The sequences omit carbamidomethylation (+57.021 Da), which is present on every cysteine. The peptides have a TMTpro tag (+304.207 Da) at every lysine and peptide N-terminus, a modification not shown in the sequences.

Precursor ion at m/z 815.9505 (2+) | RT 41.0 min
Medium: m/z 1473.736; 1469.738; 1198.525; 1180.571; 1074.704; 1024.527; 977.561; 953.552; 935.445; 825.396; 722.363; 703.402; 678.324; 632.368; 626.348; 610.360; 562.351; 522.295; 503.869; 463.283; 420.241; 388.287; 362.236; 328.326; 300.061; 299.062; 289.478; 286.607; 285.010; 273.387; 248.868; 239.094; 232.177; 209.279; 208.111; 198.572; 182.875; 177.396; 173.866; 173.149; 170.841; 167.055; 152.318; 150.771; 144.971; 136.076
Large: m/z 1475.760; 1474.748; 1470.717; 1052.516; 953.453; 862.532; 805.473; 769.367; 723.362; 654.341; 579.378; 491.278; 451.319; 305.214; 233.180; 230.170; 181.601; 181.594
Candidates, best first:
1. GEYS(+27.99)PSVQK - fairly confident, 90%
Calculated monoisotopic mass: 1629.8859 Da | Error: +0.3 ppm | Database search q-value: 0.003 | From protein: Uricase (Uox, P25688) | Position in protein: 228-236 | Organism: Mus musculus | Observed mass: 1629.886 Da | Order taken from the database: P5-S6
Peaks accounted for: y1 451.319 | b2 491.278 | y2 579.378 | whole tag 305.214 | b3 654.341 | b6 953.453 | b4 769.367 | y5 862.532 | b7 1052.516 | a3 626.348 | b1 362.236 | a2 463.283 | y2-NH3 562.351 | b6-H2O 935.445 | b8 1180.571 | a7 1024.527 | y6 977.561 | Y immonium 136.076

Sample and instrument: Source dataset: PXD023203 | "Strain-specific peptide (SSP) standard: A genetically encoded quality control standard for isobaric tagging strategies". The biological material was derived from Mus musculus. Recorded for this sample: material: liver; mixed channels: liver from 8 mouse strains (129S1/SvImJ, A/J, C57BL/6J, CAST/EiJ, NOD/ShiLtJ, NZO/HlLtJ, PWK/PhJ, WSB/EiJ). enzyme=trypsin. Spectra were acquired by HCD fragmentation; the instrument was Orbitrap Eclipse.